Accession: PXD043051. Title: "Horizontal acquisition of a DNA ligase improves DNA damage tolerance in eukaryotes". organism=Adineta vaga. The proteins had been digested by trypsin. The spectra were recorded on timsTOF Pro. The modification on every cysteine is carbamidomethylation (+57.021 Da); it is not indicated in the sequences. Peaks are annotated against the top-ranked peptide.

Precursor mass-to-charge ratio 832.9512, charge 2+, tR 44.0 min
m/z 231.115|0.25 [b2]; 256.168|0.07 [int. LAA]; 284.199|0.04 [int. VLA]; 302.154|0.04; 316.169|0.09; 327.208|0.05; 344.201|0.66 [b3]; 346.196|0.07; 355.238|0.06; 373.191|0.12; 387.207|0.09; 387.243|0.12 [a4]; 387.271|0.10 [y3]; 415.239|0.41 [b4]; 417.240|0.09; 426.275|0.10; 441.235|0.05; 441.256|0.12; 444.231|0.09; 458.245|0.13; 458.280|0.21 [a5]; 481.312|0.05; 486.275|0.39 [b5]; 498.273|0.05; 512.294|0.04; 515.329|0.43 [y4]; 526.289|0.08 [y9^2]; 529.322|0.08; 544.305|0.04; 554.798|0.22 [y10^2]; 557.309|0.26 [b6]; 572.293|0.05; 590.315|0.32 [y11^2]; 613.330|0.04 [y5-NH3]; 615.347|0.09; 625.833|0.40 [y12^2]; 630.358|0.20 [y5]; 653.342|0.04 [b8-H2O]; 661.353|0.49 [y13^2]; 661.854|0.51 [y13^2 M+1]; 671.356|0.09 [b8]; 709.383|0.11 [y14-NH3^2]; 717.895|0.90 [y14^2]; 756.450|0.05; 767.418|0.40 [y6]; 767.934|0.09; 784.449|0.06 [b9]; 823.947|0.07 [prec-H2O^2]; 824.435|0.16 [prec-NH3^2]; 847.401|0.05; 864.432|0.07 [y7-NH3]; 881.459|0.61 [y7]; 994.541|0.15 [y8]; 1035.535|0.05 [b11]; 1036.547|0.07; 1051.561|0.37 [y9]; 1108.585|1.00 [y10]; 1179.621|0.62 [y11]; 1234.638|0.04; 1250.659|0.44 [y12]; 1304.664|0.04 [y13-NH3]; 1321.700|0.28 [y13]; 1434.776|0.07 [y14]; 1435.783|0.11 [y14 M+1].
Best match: MVLAAAGGINHDQLVR
Probability correct: 99%
Lower-ranked matches: -
PTMs: none | Elemental formula: C71H121N23O21S | Calculated monoisotopic mass: 1663.8828 Da | Precursor mass error: +3.0 ppm | Intensity explained: 86% | Cleavages seen: 12 of 15 | Order not shown by the fragments: M1-V2, L14-R16